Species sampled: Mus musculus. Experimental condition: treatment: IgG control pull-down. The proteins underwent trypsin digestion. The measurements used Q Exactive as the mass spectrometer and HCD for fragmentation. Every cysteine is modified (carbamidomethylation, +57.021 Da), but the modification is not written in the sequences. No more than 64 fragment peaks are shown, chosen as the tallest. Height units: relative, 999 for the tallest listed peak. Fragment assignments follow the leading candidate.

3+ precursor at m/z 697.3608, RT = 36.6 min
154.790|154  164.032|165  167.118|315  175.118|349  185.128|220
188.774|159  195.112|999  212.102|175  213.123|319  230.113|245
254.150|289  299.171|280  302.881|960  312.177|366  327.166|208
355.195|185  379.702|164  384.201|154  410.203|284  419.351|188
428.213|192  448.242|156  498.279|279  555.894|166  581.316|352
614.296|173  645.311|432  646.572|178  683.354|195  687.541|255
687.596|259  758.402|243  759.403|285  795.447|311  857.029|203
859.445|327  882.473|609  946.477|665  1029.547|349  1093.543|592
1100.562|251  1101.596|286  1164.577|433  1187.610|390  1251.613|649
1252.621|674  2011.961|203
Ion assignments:
- 175.118: y1+
- 185.128: a2+
- 195.112: b2-H2O+
- 212.102: internal-TQ-H2O
- 213.123: b2+
- 230.113: internal-TQ
- 299.171: a3+
- 312.177: y2+
- 327.166: b3+
- 379.702: y6++
- 410.203: b4-H2O+
- 428.213: b4+
- 498.279: y4+
- 581.316: y5-CH4SO+
- 645.311: y5+
- 758.402: y6+
- 795.447: y7-CH4SO+
- 859.445: y7+
- 882.473: y8-CH4SO+
- 946.477: y8+
- 1029.547: y9-CH4SO+
- 1093.543: y9+
- 1164.577: y10+
- 1187.610: y11-CH4SO+
- 1251.613: y11+
- 1252.621: y11+ M+1
Ranked matches:
1. [Acetyl]-LGNTQGIISAFSTIM[Oxidation]SVHR - 0.90
PTMs: acetylation on the N-terminus and oxidation on M15 | Monoisotopic mass: 2089.0626 Da | Error: -1.0 ppm | Explained intensity: 66% | Backbone bonds with an ion: 13 of 18 | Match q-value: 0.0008 | Protein: ATP synthase peripheral stalk subunit OSCP, mitochondrial (Atp5po, Q9DB20) | Precursor neutral mass: 2089.061 Da